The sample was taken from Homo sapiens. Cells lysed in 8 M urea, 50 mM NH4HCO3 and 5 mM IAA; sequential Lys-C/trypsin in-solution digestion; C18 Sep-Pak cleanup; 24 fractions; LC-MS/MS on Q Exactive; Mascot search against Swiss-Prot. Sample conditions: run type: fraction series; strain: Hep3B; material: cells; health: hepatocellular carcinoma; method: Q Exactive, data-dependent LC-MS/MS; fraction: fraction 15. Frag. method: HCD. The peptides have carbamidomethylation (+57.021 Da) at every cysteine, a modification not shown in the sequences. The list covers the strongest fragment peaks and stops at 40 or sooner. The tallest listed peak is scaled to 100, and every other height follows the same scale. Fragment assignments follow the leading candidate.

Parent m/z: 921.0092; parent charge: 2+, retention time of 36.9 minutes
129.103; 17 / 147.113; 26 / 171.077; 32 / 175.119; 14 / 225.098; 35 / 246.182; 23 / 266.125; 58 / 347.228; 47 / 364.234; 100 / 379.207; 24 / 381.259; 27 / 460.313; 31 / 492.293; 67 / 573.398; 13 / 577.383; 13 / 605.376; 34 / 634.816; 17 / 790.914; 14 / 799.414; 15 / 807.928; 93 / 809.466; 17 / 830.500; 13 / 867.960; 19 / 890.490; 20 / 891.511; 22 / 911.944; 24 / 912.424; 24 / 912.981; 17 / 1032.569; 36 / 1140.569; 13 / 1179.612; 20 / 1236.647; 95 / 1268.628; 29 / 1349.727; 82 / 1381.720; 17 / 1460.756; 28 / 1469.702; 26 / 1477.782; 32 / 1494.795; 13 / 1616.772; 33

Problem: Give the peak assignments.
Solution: 147.11: y1 | 246.18: y2 | 347.23: y3 | 460.31: y4 | 573.40: y5 | 830.50: y7 | 1236.65: y11 | 1349.73: y12 | 1477.78: y13 | 807.93: y14^2 | 364.23: b3 | 492.29: b4 | 605.38: b5 | 809.47: b7 | 1140.57: b10 | 1268.63: b11 | 634.82: b11^2 | 1381.72: b12 | 1494.80: b13 | 129.10: y1-H2O | 1460.76: y13-NH3 | 799.41: y14-NH3^2 | 577.38: a5 | 266.13: int HQ | 379.21: int LHQ

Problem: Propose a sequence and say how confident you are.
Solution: LLHQLGFSDEQILTVK 99%